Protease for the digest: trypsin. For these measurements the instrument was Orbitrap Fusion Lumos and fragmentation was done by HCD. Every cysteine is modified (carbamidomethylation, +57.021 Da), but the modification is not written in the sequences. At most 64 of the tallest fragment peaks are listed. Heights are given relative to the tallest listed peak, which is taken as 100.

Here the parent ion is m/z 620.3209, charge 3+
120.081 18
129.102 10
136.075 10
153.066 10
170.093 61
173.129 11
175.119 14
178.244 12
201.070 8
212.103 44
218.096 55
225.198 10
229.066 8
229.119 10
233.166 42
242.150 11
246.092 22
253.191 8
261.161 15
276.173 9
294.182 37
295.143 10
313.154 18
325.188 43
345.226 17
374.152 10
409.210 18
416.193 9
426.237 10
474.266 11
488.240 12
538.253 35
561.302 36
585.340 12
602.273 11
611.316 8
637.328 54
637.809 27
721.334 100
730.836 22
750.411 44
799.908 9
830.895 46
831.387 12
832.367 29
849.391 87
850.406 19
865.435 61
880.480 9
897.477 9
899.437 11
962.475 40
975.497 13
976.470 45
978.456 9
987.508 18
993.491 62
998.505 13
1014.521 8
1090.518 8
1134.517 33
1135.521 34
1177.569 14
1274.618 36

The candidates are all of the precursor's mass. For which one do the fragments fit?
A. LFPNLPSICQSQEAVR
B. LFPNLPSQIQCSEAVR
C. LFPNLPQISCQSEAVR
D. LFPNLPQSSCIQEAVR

LFPNLPSQIQCSEAVR, listed as B. Matches (b and y ions) = 11 for A, 15 for B, 11 for C and 11 for D.

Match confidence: confident, 99%
Labelled peaks: immonium F (120.08) | y1 (175.12) | a2 (233.17) | b2 (261.16) | int PSQ-H2O (295.14) | int PSQ (313.15) | int PNL (325.19) | y3 (345.23) | y7-H2O²⁺ (416.19) | int LPSQ (426.24) | y4 (474.27) | y5 (561.30) | b5 (585.34) | int PNLPSQ (637.33) | y11²⁺ (637.81) | y6 (721.33) | y14²⁺ (799.91) | y7-H2O (831.39) | y7-NH3 (832.37) | y7 (849.39) | b8 (897.48) | y8 (962.48) | y9 (1090.52) | y10 (1177.57) | y11 (1274.62)
Further peaks fit a co-eluting peptide: NMQDLVEDFK, 2+, precursor 619.79. Ions: b2 (246.09) | y2 (294.18) | b3 (374.15) | y3 (409.21) | y4 (538.25) | y7 (865.44) | y8 (993.49)